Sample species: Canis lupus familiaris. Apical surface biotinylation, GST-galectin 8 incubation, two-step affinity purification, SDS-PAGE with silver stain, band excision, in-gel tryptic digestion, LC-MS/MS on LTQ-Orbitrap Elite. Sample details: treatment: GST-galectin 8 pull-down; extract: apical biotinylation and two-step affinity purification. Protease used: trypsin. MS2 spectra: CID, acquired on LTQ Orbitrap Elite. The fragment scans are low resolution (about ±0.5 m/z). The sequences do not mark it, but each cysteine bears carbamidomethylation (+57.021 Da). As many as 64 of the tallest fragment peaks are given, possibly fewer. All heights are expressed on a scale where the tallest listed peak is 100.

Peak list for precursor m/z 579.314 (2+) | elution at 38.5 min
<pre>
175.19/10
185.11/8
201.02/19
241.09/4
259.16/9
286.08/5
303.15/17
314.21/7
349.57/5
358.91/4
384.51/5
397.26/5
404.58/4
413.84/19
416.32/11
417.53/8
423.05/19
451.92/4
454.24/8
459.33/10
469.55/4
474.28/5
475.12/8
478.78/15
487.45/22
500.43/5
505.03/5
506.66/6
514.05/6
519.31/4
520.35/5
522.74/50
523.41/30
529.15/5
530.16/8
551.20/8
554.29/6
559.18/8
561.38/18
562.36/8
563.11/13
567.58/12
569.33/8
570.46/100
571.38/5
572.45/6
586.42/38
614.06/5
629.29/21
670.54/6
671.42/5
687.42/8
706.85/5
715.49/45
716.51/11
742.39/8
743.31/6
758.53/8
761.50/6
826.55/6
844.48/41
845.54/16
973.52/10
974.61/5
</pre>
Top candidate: [Acetyl]-AAEEEGLLKR
Confidence: 99%
Modified residues: acetylation on the N-terminus
Chemical formula: C49H84N14O18
Intensity explained: 60%
Bond coverage: 9 of 9
From protein: Mannose-P-dolichol utilization defect 1 protein (MPDU1, A0A8C0Q754)
Organism: Canis lupus
Measured neutral mass: 1156.613 Da
Annotated peaks:
precursor-H2O 2+ 570.46
y9 2+ 522.74
y6 715.49
y7 844.48
y5 586.42
y8 2+ 487.45
b6 629.29
y7-H2O 2+ 413.84
y7 2+ 423.05
y2 303.15
y7 iso1 845.54
y6 iso1 716.51
y3 416.32
y1 175.19
y8 973.52
b7 742.39
y5-NH3 569.33
b2 185.11
b3 314.21
b5-H2O 554.29
y7-H2O 826.55
y8 iso1 974.61